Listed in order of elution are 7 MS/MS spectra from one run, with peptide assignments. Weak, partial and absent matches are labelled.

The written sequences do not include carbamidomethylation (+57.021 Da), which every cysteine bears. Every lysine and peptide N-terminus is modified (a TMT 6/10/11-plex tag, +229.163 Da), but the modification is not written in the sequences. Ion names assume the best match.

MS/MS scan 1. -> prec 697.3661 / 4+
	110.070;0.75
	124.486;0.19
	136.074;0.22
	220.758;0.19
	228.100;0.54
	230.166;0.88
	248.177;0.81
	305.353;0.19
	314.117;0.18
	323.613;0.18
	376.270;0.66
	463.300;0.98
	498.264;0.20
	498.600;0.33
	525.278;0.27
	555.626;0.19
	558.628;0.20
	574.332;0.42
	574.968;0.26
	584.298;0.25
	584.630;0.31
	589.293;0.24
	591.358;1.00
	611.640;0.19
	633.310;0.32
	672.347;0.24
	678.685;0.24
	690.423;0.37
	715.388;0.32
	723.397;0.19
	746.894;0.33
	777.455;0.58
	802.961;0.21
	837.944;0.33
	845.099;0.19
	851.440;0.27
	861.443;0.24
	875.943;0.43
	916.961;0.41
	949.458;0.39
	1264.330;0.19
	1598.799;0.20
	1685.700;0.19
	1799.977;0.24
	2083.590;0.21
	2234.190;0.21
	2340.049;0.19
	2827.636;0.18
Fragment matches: 376.270: y1 +K | 463.300: y2 +S | 591.358: y3 +Q | 690.423: y4 +V | 777.455: y5 +S | 746.894: b9^2 | 498.264: b9^3 | 230.166: tag ion | 498.600: b9^3 13C
Proposed peptide: GRMSMKEVDEQM[Oxidation]LSVQSK
Certainty: 45%
Lower-ranked matches: GRM[Oxidation]SMKEVDEQMLSVQSK (confidence 40%)
Protein: Tubulin beta-4A chain (Tubb4a, Q9D6F9)

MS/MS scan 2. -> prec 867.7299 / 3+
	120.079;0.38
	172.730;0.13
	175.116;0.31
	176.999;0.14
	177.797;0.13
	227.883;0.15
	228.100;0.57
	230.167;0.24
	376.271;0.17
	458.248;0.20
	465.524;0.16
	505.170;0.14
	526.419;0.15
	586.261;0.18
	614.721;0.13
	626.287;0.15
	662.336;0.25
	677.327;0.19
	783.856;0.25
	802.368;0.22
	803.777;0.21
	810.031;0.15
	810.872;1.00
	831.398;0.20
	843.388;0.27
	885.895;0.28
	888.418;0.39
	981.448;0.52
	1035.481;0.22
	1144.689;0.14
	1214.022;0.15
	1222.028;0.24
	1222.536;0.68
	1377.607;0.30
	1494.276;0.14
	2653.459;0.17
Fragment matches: 175.116: y1 +R | 677.327: y6 | 831.398: y8 +PG | 888.418: y9 +G | 1035.481: y10 +F | 1377.607: y15 | 810.872: y17^2 +SR | 458.248: b3 +GGN | 662.336: b5 +FG | 981.448: b8 +FGD | 783.856: b15^2 | 885.895: b17^2 +FG | 120.079: Imm-F | 230.167: tag ion
Proposed peptide: GGNFGFGDSRGGGGNFGPGPGSNFR
Certainty: 90%
Lower-ranked matches: none close
Explained intensity: 51% | Backbone bonds with an ion: 9 of 24 | Protein: Heterogeneous nuclear ribonucleoproteins A2/B1 (Hnrnpa2b1, O88569)

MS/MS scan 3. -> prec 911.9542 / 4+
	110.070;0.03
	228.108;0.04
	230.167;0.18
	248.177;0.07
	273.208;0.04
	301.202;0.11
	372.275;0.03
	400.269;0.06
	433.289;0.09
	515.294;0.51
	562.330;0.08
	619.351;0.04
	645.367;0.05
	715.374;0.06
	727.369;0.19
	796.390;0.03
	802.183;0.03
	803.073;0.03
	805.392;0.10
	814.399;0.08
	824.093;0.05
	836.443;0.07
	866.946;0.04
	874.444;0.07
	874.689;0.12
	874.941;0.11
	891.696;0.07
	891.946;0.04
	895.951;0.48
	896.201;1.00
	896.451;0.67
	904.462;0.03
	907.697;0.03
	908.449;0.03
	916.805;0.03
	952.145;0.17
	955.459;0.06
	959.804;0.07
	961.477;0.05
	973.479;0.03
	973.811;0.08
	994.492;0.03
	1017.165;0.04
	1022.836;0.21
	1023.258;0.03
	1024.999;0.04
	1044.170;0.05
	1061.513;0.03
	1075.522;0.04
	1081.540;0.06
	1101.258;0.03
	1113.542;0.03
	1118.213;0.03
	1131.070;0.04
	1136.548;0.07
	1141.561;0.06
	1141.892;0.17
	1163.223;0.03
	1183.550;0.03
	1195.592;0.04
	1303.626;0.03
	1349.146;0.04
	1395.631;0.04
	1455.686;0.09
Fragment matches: 433.289: y2 +GK | 562.330: y3 +E | 973.479: y25^3 | 1044.170: y27^3 +PD | 301.202: b1 +A | 400.269: b2 +V | 515.294: b3 +D | 727.369: b5 +PD | 814.399: b6 +S | 955.459: b17^2 | 803.073: b21^3 | 645.367: y4-CH4SO | 805.392: y5-CH4SO | 904.462: y6-CH4SO | 961.477: y7-CH4SO | 1075.522: y8-CH4SO | 1303.626: y10-CH4SO | 796.390: b6-H2O | 1024.999: b18-NH3^2 | 1081.540: b19-NH3^2 | 1131.070: b20-NH3^2 | 1195.592: b21-NH3^2 | 273.208: a1 | 372.275: a2 | 895.951: precursor-CH4SO^4 | 907.697: precursor-NH3^4 | 230.167: tag ion | 896.201: precursor-CH4SO^4 13C | 896.451: precursor-CH4SO^4 13C2 | 973.811: y25^3 13C
Proposed peptide: AVDPDSPAEASGLRAQDRIVEVNGVCM[Oxidation]EGK
Certainty: 90%
Lower-ranked matches: none close
Explained intensity: 67% | Backbone bonds with an ion: 9 of 29 | Protein: Na(+)/H(+) exchange regulatory cofactor NHE-RF1 (Nherf1, P70441)

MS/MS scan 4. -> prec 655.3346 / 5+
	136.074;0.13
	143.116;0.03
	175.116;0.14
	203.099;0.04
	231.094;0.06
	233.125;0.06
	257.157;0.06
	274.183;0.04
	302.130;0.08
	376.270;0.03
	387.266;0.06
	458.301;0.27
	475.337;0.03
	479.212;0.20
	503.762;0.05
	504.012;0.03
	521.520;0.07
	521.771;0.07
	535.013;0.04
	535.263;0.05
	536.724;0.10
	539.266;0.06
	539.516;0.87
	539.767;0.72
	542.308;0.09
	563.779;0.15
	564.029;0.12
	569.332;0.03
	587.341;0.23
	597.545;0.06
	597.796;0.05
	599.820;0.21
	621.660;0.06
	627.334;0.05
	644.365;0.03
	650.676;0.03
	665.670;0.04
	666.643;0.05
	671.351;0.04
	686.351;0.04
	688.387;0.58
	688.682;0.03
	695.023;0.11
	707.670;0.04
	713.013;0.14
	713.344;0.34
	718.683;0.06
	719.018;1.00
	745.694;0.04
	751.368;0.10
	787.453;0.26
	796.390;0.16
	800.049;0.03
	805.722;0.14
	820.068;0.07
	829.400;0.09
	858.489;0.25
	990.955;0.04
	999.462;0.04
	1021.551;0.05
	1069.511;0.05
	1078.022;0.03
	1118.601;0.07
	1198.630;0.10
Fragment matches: 175.116: y1 +R | 274.183: y2 +V | 387.266: y3 +I | 458.301: y4 +A | 587.341: y5 +E | 688.387: y6 +T | 787.453: y7 +V | 858.489: y8 +A | 1021.551: y9 +Y | 1118.601: y10 +P | 542.308: b5^2 | 1198.630: b6 +D | 599.820: b6^2 | 627.334: b12^3 | 1078.022: b14^2 +CD | 719.018: b14^3 | 751.368: b15^3 +P | 805.722: b16^3 +Y | 829.400: b17^3 +A | 257.157: y2-NH3 | 569.332: y5-H2O | 1069.511: b14-NH3^2 | 203.099: int TE-CO | 231.094: int TE | 302.130: int TEA | 136.074: Imm-Y
Proposed peptide: KGYFEDRRPSANCDPYAVTEAIVR
Certainty: 99%
Lower-ranked matches: none close
Explained intensity: 50% | Backbone bonds with an ion: 13 of 23

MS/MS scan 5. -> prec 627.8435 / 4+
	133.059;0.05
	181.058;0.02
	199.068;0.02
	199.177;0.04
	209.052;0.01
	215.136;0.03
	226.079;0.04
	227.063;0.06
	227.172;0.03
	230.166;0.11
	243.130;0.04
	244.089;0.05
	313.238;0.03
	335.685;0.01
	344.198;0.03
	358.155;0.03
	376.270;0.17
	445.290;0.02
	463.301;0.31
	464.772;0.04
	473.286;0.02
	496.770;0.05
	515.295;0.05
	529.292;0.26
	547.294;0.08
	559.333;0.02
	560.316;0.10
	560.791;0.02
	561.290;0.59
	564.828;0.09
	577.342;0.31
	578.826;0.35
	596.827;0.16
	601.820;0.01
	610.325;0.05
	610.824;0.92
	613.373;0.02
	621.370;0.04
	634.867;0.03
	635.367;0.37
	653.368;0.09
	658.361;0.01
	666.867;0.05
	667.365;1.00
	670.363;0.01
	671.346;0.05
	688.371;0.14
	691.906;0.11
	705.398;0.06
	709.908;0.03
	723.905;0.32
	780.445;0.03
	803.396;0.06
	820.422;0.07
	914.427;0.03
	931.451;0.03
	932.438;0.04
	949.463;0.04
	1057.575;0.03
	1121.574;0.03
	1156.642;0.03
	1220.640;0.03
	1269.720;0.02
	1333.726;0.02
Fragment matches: 376.270: y1 +K | 463.301: y2 +S | 577.342: y3 +N | 705.398: y4 +Q | 820.422: y5 +D | 949.463: y6 +E | 496.770: b4^2 | 1121.574: b5 +E | 561.290: b5^2 | 1220.640: b6 +V | 610.824: b6^2 | 1333.726: b7 +L | 667.365: b7^2 | 723.905: b8^2 +L | 780.445: b9^2 +L | 445.290: y2-H2O | 559.333: y3-H2O | 560.316: y3-NH3 | 688.371: y4-NH3 | 344.198: y4-H2O^2 | 803.396: y5-NH3 | 931.451: y6-H2O | 932.438: y6-NH3 | 1057.575: b5-CH4SO | 1156.642: b6-CH4SO | 601.820: b6-H2O^2 | 1269.720: b7-CH4SO | 658.361: b7-H2O^2 | 199.177: int LL-CO | 215.136: int LE-CO | 227.172: int LL | 243.130: int LE | 244.089: int DQ | 358.155: int EEV | 230.166: tag ion
Proposed peptide: KM[Oxidation]EEEVLLLEDQNSK
Certainty: 99%
Lower-ranked matches: none close
Explained intensity: 69% | Backbone bonds with an ion: 11 of 14 | Protein: Myosin-10 (Myh10, Q61879)

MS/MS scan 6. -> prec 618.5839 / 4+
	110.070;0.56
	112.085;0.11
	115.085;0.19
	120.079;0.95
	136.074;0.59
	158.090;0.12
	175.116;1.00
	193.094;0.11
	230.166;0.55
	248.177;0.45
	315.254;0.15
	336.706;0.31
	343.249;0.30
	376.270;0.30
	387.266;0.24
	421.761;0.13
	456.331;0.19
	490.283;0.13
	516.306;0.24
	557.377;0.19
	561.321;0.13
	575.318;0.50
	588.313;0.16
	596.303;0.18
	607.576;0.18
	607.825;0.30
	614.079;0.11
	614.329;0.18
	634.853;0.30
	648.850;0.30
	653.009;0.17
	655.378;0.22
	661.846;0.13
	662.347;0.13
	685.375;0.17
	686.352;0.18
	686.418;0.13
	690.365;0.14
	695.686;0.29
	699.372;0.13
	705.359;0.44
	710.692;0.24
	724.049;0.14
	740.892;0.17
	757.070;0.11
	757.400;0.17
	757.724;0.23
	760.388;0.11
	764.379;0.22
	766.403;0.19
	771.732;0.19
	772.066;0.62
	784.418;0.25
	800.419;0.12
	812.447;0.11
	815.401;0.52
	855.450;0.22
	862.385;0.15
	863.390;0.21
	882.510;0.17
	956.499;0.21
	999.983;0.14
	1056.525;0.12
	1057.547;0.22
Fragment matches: 175.116: y1 +R | 387.266: y3 +IV | 516.306: y4 +E | 336.706: y5^2 +R | 588.313: y10^2 | 661.846: y11^2 +F | 705.359: y12^2 +S | 815.401: y14^2 +GY | 343.249: b1 +I | 456.331: b2 +L | 557.377: b3 +T | 686.418: b4 +E | 421.761: b5^2 +R | 575.318: b8^2 +GYS | 648.850: b9^2 +F | 699.372: b10^2 +T | 800.419: b12^2 +TT | 695.686: b16^3 | 766.403: b18^3 +IV | 158.090: y1-NH3 | 655.378: y5-NH3 | 784.418: y6-NH3 | 855.450: y7-NH3 | 956.499: y8-NH3 | 1057.547: y9-NH3 | 999.983: y17-NH3^2 | 1056.525: y18-NH3^2 | 882.510: b6-NH3 | 690.365: b10-H2O^2 | 740.892: b11-H2O^2 | 315.254: a1 | 614.079: precursor-H2O^4 | 614.329: precursor-NH3^4 | 112.085: Imm-R-NH3 | 120.079: Imm-F | 136.074: Imm-Y | 230.166: tag ion | 662.347: y11^2 13C
Proposed peptide: ILTERGYSFTTTAEREIVR
Certainty: 99%
Lower-ranked matches: none close
Explained intensity: 64% | Backbone bonds with an ion: 14 of 18

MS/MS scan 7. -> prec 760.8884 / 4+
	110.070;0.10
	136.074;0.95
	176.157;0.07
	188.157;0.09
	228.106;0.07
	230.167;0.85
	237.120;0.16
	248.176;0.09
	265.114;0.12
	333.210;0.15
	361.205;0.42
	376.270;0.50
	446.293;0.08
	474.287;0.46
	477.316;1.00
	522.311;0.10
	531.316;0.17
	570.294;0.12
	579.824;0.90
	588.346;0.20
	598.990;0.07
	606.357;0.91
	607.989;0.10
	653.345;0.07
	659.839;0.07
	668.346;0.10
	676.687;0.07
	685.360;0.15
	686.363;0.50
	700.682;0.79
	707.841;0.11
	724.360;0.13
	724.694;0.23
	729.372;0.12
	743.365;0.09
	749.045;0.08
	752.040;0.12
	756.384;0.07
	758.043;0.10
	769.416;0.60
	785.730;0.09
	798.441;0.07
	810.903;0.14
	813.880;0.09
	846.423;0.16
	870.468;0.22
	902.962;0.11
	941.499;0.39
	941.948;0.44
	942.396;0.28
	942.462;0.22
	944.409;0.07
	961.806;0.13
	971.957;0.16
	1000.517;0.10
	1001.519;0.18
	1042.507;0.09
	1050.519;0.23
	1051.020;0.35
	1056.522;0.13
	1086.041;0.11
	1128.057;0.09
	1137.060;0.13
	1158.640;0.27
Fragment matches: 376.270: y1 +K | 477.316: y2 +T | 606.357: y3 +E | 769.416: y4 +Y | 870.468: y5 +T | 941.499: y6 +A | 1056.522: y7 +D | 941.948: y13^2 | 785.730: y15^3 +KD | 361.205: b1 +M | 474.287: b2 +L | 686.363: b4 +PD | 522.311: b5^2 +K | 1158.640: b6 +D | 579.824: b6^2 | 659.839: b7^2 +C | 570.294: b10^3 +RYA | 607.989: b11^3 +L | 1050.519: b13^2 +YD | 700.682: b13^3 | 1086.041: b14^2 +A | 724.360: b14^3 | 758.043: b15^3 +T | 588.346: y3-H2O | 729.372: b8-NH3^2 | 810.903: b9-NH3^2 | 846.423: b10-NH3^2 | 902.962: b11-NH3^2 | 1128.057: b15-NH3^2 | 333.210: a1 | 446.293: a2 | 756.384: precursor-H2O^4 | 237.120: int TY-CO | 265.114: int TY | 685.360: int PDKD | 136.074: Imm-Y | 230.167: tag ion | 724.694: b14^3 13C | 1051.020: b13^2 13C
Proposed peptide: MLPDKDCRYALYDATYETK
Certainty: 99%
Lower-ranked matches: none close
Explained intensity: 82% | Backbone bonds with an ion: 15 of 18 | Protein: Cofilin-1 (Cfl1, P18760)

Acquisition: The origin of the sample is Mus musculus. Proteins were cut into peptides with trypsin. Run on Orbitrap Exploris 240, fragmented with HCD.